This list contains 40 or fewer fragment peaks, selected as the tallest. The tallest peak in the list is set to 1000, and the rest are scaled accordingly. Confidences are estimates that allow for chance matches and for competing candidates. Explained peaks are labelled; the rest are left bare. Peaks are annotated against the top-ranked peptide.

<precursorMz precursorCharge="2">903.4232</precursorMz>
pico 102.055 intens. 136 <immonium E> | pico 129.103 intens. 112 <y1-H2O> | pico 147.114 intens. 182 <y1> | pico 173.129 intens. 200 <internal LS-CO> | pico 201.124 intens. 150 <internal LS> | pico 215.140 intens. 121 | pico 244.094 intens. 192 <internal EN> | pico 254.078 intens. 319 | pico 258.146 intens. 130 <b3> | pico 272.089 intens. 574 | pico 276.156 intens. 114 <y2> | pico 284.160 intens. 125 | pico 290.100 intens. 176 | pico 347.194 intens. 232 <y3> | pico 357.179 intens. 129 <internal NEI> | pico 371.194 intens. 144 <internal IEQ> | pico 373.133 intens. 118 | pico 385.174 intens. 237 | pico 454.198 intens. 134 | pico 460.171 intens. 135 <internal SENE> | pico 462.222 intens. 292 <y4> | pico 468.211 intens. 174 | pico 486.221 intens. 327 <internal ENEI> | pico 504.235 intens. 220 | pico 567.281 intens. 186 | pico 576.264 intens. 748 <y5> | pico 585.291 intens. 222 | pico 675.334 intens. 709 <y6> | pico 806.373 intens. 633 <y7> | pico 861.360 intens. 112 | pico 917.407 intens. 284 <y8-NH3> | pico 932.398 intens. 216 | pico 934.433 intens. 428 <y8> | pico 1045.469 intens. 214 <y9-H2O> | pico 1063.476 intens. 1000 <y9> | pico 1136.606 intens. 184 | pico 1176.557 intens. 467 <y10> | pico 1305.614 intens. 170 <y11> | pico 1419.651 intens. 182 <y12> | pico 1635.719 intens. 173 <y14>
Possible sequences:
1. GLSENEIEQMVNDAEK, 0.99
Elemental formula: C73H120N20O31S; Monoisotopic mass: 1804.8149 Da; Precursor mass error: +9.4 ppm; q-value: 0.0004; From protein: Import motor subunit, mitochondrial (SSC1, P0CS90); Residues: 529-544; Residues the ladder does not order: G1-L2

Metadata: Species: Saccharomyces cerevisiae. Recorded for this sample: material: mitochondria; genotype: wild type; method: Orbitrap Exploris 480, DDA positive mode. Digestion of the proteins employed trypsin. Which fragmentation method? HCD.